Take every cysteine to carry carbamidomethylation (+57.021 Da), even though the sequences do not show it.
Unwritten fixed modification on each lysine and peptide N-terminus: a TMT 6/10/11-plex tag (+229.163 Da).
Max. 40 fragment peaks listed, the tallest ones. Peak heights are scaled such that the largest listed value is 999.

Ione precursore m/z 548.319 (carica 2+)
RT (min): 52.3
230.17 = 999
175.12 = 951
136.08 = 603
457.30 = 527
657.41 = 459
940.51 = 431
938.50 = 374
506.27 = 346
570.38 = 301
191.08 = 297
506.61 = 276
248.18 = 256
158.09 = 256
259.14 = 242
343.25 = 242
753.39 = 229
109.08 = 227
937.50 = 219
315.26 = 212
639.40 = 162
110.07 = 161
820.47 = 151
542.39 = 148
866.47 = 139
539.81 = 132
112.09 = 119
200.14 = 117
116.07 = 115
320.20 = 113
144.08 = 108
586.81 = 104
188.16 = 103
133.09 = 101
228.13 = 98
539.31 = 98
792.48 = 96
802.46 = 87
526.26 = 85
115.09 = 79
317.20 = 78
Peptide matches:
- LNISYTR, high
Chemical formula: C46[13C]4H83N12[15N]O14 | Theoretical neutral mass: 1094.6287 Da | Share of listed intensity explained: 64% | From protein: Methylcrotonoyl-CoA carboxylase subunit alpha, mitochondrial (Mccc1, Q99MR8) | Organism: Mus musculus
Peaks accounted for:
mz,ion
112.09,immonium R-NH3
136.08,immonium Y
158.09,y1-NH3+
175.12,y1+
200.14,int. NI-CO
228.13,int. NI
230.17,whole tag
259.14,y2-NH3+
315.26,a1+
343.25,b1+
457.30,b2+
526.26,y4+
539.31,precursor-H2O++
539.81,precursor-NH3++
542.39,a3+
570.38,b3+
639.40,b4-H2O+
657.41,b4+
753.39,y6+
792.48,a5+
802.46,b5-H2O+
820.47,b5+

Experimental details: In terms of species, the sample is from Mus musculus. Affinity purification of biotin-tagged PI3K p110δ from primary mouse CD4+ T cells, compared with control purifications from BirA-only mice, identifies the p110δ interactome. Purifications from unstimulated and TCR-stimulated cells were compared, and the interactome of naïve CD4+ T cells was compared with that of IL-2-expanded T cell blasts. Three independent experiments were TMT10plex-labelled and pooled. Sample conditions: material: CD4+ T cell blasts; extract: streptavidin affinity purification; mixed: p110δ-AviTag vs control pull-down, unstimulated vs TCR-stimulated. Digestion of the proteins employed trypsin. Data were collected with HCD fragmentation on Q Exactive Plus.